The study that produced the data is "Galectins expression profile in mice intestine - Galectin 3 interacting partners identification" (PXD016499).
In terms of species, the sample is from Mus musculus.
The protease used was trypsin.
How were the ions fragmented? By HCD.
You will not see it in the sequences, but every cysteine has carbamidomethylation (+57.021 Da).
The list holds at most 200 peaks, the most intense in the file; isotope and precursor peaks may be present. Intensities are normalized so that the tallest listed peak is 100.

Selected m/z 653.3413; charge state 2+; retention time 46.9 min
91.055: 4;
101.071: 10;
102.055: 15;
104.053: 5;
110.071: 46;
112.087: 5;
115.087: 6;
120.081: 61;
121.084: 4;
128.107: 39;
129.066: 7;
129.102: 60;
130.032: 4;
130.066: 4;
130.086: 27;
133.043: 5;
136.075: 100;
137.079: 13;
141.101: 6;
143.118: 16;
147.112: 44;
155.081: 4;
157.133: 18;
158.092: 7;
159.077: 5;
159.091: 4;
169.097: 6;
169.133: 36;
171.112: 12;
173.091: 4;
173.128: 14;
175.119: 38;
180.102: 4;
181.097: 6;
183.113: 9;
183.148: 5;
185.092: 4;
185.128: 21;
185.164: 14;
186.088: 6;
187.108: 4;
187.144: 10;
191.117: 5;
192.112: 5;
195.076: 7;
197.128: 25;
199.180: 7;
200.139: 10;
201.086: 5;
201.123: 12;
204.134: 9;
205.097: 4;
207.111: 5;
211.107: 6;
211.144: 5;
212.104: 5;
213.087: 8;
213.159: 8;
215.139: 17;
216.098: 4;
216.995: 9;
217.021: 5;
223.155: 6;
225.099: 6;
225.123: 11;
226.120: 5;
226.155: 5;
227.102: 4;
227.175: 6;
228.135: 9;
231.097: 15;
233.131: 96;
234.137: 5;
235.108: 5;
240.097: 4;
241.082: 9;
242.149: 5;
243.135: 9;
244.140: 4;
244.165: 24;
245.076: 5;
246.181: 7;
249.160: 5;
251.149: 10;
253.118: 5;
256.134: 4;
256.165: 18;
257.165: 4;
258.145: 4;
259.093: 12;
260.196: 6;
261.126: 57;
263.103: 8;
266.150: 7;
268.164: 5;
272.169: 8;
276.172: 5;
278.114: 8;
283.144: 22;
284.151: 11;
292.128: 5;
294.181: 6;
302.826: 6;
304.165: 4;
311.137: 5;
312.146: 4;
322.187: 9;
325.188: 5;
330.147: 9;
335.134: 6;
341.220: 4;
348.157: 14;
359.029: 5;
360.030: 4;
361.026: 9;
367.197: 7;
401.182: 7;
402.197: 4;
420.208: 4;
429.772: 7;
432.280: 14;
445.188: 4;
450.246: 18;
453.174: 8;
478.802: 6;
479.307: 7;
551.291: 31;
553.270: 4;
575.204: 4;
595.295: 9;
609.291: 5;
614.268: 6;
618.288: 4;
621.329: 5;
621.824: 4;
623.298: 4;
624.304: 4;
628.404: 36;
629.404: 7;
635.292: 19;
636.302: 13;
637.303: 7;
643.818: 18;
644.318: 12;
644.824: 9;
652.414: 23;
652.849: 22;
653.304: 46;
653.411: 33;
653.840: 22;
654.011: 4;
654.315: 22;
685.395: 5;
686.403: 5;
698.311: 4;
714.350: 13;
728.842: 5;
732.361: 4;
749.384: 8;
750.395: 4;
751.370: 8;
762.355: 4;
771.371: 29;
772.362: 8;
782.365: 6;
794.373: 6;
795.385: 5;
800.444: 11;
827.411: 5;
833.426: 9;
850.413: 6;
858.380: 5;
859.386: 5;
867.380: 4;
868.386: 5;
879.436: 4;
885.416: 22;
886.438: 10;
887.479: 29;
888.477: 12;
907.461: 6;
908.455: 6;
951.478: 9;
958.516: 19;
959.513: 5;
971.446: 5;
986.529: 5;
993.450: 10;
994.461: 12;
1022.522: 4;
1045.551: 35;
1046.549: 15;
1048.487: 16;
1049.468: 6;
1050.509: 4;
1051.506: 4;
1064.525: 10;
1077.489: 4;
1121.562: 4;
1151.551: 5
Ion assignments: 147.112 (y1), 246.181 (y2), 432.280 (y4), 628.404 (y6), 800.444 (y8), 887.479 (y9), 958.516 (y10), 1045.551 (y11), 261.126 (b2), 348.157 (b3), 129.102 (y1-H2O), 130.086 (y1-NH3), 197.128 (b2-CH4SO), 330.147 (b3-H2O), 401.182 (b4-H2O), 233.131 (a2), 216.098 (internal ASG), 104.053 (immonium M), 234.137 (a2 isotope), 629.404 (y6 isotope), 888.477 (y9 isotope), 959.513 (y10 isotope), 1046.549 (y11 isotope)
Putative peptide: M[+15.9949]LSASGDPVSVVK
Confidence: 99%
PTMs: oxidation on M1
Elemental formula: C55H96N14O20S
Matched intensity: 24%
Cleavages seen: 8 of 12
Taxon: Mus musculus
Order taken from the database: M1-L2, G6-D7, P8-V9, S10-V11
Another precursor seems to contribute: EEYNGYTGAFR, charge 2, m/z 653.79; its peaks: 175.119 (y1), 259.093 (b2), 322.187 (y2), 450.246 (y4), 551.291 (y5), 714.350 (y6), 771.371 (y7), 885.416 (y8), 1048.487 (y9)